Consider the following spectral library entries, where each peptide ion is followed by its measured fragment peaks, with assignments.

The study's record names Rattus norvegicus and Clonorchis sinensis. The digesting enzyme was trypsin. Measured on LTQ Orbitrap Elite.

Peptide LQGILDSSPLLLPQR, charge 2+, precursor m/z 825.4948
mass_to_charge: 101.072, y: 15, id: imm(Q)
mass_to_charge: 102.055, y: 8
mass_to_charge: 110.072, y: 43
mass_to_charge: 120.082, y: 61
mass_to_charge: 129.103, y: 28
mass_to_charge: 130.087, y: 9
mass_to_charge: 131.119, y: 39
mass_to_charge: 136.077, y: 100
mass_to_charge: 143.119, y: 15
mass_to_charge: 147.114, y: 17
mass_to_charge: 155.082, y: 10
mass_to_charge: 158.093, y: 15, id: y1-17
mass_to_charge: 159.092, y: 13
mass_to_charge: 169.134, y: 9
mass_to_charge: 171.114, y: 13
mass_to_charge: 173.129, y: 9
mass_to_charge: 175.120, y: 54, id: y1
mass_to_charge: 183.150, y: 15
mass_to_charge: 185.093, y: 8
mass_to_charge: 185.166, y: 8
mass_to_charge: 186.088, y: 24
mass_to_charge: 197.130, y: 13
mass_to_charge: 199.108, y: 8
mass_to_charge: 199.182, y: 10
mass_to_charge: 201.125, y: 14
mass_to_charge: 211.146, y: 18
mass_to_charge: 213.089, y: 9
mass_to_charge: 214.156, y: 11, id: a2
mass_to_charge: 215.140, y: 9
mass_to_charge: 223.109, y: 12
mass_to_charge: 225.099, y: 11
mass_to_charge: 225.125, y: 19, id: b2-17
mass_to_charge: 226.083, y: 10
mass_to_charge: 226.119, y: 12
mass_to_charge: 227.104, y: 19
mass_to_charge: 227.177, y: 8
mass_to_charge: 229.119, y: 11
mass_to_charge: 231.098, y: 9
mass_to_charge: 234.148, y: 15
mass_to_charge: 242.152, y: 60, id: b2
mass_to_charge: 243.110, y: 13
mass_to_charge: 249.160, y: 8
mass_to_charge: 254.152, y: 13
mass_to_charge: 259.093, y: 11
mass_to_charge: 282.146, y: 13, id: b3-17
mass_to_charge: 284.162, y: 10
mass_to_charge: 299.140, y: 14
mass_to_charge: 299.173, y: 78, id: b3
mass_to_charge: 303.178, y: 8, id: y2
mass_to_charge: 324.231, y: 13, id: int(PLL)
mass_to_charge: 366.171, y: 12
mass_to_charge: 383.206, y: 32, id: y3-17
mass_to_charge: 384.263, y: 10
mass_to_charge: 391.167, y: 8
mass_to_charge: 400.233, y: 45, id: y3
mass_to_charge: 513.317, y: 15, id: y4
mass_to_charge: 836.541, y: 24, id: y7
mass_to_charge: 923.578, y: 12, id: y8
mass_to_charge: 1010.609, y: 36, id: y9
mass_to_charge: 1125.634, y: 22, id: y10
mass_to_charge: 1126.622, y: 9
mass_to_charge: 1150.604, y: 8
mass_to_charge: 1238.722, y: 25, id: y11
mass_to_charge: 1408.826, y: 18, id: y13
How sure: very strong, 99%

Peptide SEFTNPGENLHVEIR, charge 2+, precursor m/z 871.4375
mass_to_charge: 101.072, y: 11
mass_to_charge: 102.055, y: 9, id: imm(E)
mass_to_charge: 110.072, y: 68, id: imm(H)
mass_to_charge: 112.088, y: 9, id: imm(R-17)
mass_to_charge: 120.082, y: 100, id: imm(F)
mass_to_charge: 129.103, y: 34
mass_to_charge: 130.087, y: 10
mass_to_charge: 136.077, y: 65
mass_to_charge: 147.114, y: 23
mass_to_charge: 155.083, y: 9, id: int(PG)
mass_to_charge: 157.110, y: 9, id: y1-18
mass_to_charge: 158.094, y: 10, id: y1-17
mass_to_charge: 171.077, y: 10
mass_to_charge: 171.114, y: 8
mass_to_charge: 175.120, y: 48, id: y1
mass_to_charge: 181.098, y: 13
mass_to_charge: 183.150, y: 8
mass_to_charge: 189.088, y: 42, id: a2
mass_to_charge: 199.109, y: 9
mass_to_charge: 201.125, y: 7
mass_to_charge: 204.136, y: 10
mass_to_charge: 209.141, y: 12, id: int(HV-28)
mass_to_charge: 212.105, y: 11, id: int(NP)
mass_to_charge: 215.140, y: 10
mass_to_charge: 216.099, y: 12, id: int(TN)
mass_to_charge: 217.083, y: 71, id: b2
mass_to_charge: 217.135, y: 14
mass_to_charge: 219.114, y: 8
mass_to_charge: 221.131, y: 10, id: int(FT-28)
mass_to_charge: 226.120, y: 8
mass_to_charge: 231.113, y: 16, id: int(FT-18)
mass_to_charge: 237.138, y: 12, id: int(HV)
mass_to_charge: 244.167, y: 9
mass_to_charge: 245.131, y: 8
mass_to_charge: 249.125, y: 22, id: int(FT)
mass_to_charge: 251.151, y: 8, id: int(LH)
mass_to_charge: 284.124, y: 9, id: int(PGE)
mass_to_charge: 288.205, y: 35, id: y2
mass_to_charge: 294.183, y: 10
mass_to_charge: 306.158, y: 8
mass_to_charge: 324.170, y: 20
mass_to_charge: 327.131, y: 10
mass_to_charge: 364.151, y: 9, id: b3
mass_to_charge: 366.180, y: 8, id: int(HVE)
mass_to_charge: 391.237, y: 11
mass_to_charge: 398.171, y: 14, id: int(NPGE)
mass_to_charge: 414.158, y: 8
mass_to_charge: 417.250, y: 11, id: y3
mass_to_charge: 444.262, y: 10
mass_to_charge: 444.482, y: 10
mass_to_charge: 447.189, y: 9, id: b4-18
mass_to_charge: 483.263, y: 10
mass_to_charge: 499.249, y: 9
mass_to_charge: 516.326, y: 12
mass_to_charge: 620.317, y: 7
mass_to_charge: 648.315, y: 16, id: int(PGENLH)
mass_to_charge: 653.378, y: 19, id: y5
mass_to_charge: 747.389, y: 8
mass_to_charge: 756.353, y: 22
mass_to_charge: 853.370, y: 10
mass_to_charge: 880.510, y: 13, id: y7
mass_to_charge: 1066.569, y: 12, id: y9
mass_to_charge: 1163.627, y: 55, id: y10
mass_to_charge: 1277.661, y: 7, id: y11
How sure: very strong, 99%